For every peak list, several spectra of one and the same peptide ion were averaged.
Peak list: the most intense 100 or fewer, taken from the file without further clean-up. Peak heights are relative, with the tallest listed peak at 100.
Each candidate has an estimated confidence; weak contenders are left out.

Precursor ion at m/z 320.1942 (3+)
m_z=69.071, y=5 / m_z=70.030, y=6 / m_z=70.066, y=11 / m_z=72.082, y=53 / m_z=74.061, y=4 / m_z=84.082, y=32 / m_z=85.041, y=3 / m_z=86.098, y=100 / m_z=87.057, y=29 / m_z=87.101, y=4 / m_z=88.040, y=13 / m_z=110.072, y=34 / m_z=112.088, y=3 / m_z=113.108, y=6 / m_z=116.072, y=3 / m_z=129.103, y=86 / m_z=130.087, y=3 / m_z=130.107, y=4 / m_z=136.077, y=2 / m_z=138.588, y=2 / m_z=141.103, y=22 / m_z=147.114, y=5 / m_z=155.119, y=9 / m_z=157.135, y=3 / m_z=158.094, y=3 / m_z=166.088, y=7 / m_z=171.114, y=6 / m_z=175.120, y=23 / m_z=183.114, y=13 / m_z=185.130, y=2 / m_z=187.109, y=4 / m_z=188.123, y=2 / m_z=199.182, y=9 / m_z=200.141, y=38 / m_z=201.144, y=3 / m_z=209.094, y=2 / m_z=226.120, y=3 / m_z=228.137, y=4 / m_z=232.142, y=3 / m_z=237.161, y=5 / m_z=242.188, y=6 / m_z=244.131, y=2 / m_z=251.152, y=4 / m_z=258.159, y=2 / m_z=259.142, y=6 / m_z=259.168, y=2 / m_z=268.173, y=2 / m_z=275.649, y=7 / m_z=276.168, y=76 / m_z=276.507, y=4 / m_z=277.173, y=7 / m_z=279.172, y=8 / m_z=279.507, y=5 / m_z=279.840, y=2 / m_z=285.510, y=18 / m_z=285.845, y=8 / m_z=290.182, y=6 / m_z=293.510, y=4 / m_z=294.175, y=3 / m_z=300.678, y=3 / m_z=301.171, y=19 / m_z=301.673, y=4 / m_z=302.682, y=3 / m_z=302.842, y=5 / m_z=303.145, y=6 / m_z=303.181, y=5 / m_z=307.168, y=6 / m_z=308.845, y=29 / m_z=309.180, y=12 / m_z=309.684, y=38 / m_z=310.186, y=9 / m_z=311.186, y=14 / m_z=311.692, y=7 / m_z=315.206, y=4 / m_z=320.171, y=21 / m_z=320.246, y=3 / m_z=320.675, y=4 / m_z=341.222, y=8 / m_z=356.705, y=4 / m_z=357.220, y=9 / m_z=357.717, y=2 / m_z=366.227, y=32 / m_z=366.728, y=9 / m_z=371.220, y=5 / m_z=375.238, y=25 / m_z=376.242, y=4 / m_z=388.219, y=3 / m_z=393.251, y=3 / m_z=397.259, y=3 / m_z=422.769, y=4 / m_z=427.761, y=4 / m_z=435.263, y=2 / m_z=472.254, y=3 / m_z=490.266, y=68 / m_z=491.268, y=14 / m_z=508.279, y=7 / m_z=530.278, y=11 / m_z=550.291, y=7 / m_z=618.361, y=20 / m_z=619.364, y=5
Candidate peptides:
* NLLKDVTR	99%
Modifications: none; Calculated mass: 957.5607 Da; Cleavages seen: 7 of 7
Peak identities:
- 175.12: y1
- 276.17: y2
- 138.59: y2 2+
- 375.24: y3
- 188.12: y3 2+
- 490.27: y4
- 618.36: y5
- 309.68: y5 2+
- 366.23: y6 2+
- 422.77: y7 2+
- 228.14: b2
- 341.22: b3
- 158.09: y1-NH3
- 258.16: y2-H2O
- 259.14: y2-NH3
- 472.25: y4-H2O
- 300.68: y5-H2O 2+
- 301.17: y5-NH3 2+
- 357.72: y6-NH3 2+
- 87.06: a1
- 200.14: a2
- 242.19: internal LK
- 244.13: internal KD
- 357.22: internal LKD
- 72.08: immonium V
- 74.06: immonium T
- 84.08: immonium K-NH3
- 86.10: immonium L/I
- 88.04: immonium D
- 112.09: immonium R-NH3
- 87.10: immonium L/I isotope
- 201.14: a2 isotope
- 277.17: y2 isotope
- 301.67: y5-NH3 2+ isotope
- 310.19: y5 2+ isotope
- 366.73: y6 2+ isotope
- 376.24: y3 isotope
- 491.27: y4 isotope
- 619.36: y5 isotope

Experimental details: Origin (species): Escherichia coli. These are HCD spectra.